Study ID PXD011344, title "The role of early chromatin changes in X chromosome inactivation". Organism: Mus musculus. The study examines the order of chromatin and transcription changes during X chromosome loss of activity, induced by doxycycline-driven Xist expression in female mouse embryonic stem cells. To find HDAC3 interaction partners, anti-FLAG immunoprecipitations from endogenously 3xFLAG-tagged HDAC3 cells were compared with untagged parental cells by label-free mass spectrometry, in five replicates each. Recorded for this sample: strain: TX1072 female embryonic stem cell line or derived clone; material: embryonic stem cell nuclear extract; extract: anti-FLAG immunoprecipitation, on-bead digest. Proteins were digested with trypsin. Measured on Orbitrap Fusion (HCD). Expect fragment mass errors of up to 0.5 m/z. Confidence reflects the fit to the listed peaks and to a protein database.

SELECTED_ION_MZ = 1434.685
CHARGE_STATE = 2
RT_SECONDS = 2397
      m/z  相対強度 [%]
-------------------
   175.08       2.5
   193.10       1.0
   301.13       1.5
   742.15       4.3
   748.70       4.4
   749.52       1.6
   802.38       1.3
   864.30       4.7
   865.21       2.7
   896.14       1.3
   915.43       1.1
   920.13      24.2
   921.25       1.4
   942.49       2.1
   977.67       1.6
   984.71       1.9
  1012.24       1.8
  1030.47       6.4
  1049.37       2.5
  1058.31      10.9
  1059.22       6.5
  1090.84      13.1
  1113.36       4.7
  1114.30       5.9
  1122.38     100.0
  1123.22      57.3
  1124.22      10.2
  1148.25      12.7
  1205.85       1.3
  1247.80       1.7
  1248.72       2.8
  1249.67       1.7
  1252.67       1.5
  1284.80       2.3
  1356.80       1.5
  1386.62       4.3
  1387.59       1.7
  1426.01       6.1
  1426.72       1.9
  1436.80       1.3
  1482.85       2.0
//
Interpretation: YHSADDILDAGLDQQQRPQYIHER
Probability correct: 0.90
Mods: none
Molecular formula: C123H186N38O42
Monoisotopic mass: 2867.3587 Da
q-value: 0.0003
Protein: Protein Shroom2 (Shroom2, A2ALU4)
Location: 933-956
Organism: Mus musculus
Order not fixed by the main ion series: Y1-H2, S3-D5, A10-D13, Q14-R17, P18-E23
Fragment ions:
- 920.13: y15^2+
- 1090.84: y18^2+
- 1148.25: y19^2+
- 1030.47: b9
- 1386.62: b13
- 175.08: y1
- 1284.80: y22^2+
- 942.49: y7
- 1482.85: y11
- 1387.59: b13 13C
- 301.13: b2
- 802.38: b7
- 915.43: b8